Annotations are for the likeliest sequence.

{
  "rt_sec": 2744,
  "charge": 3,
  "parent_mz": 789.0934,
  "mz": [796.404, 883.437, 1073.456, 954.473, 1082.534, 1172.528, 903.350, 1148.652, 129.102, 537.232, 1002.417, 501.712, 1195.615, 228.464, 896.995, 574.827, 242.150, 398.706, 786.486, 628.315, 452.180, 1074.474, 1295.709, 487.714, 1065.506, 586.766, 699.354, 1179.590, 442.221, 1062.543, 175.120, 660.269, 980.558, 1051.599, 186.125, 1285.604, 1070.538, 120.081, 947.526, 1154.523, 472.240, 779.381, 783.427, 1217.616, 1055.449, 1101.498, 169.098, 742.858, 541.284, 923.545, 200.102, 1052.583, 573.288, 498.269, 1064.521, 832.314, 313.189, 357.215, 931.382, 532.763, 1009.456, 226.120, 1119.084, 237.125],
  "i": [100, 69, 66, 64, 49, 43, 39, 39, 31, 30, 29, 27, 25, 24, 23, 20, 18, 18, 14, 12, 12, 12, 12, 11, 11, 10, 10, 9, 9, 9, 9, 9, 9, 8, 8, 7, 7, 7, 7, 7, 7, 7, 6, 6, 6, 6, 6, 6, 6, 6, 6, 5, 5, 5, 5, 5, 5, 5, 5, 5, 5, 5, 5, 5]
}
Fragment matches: 175.120 (y1 +R), 786.486 (y7), 923.545 (y8 +H), 980.558 (y9 +G), 1051.599 (y10 +A), 1148.652 (y11 +P), 574.827 (y11++), 1295.709 (y12 +F), 896.995 (y18++), 947.526 (y19++ +T), 1062.543 (y21++ +DD), 1119.084 (y22++ +L), 357.215 (b3 +KLD), 472.240 (b4 +D), 573.288 (b5 +T), 1070.538 (b11), 1217.616 (b12 +F), 883.437 (b18++), 783.427 (precursor-NH3+++), 226.120 (internal PAG), 313.189 (internal QLA), 498.269 (internal PSGAGK), 120.081 (immonium F)
Top hit: KLDDTPSGAGKFPAGHSVIQLAR
Confidence: 99%
Alternatives: none close
Monoisotopic mass: 2364.2550 Da | Mass error: +1.4 ppm | Explained intensity: 27% | Order not fixed by the main ion series: P6-K11, S17-V18, I19-A22

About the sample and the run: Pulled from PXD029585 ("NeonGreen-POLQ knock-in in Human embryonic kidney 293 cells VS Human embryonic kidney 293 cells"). Source species: Homo sapiens. Conditions of this sample: strain: HEK-293T; material: nuclear extract; extract: mNeonGreen-Trap immunoprecipitation. Digestion enzyme: trypsin. Instrument: Orbitrap Exploris 480, HCD.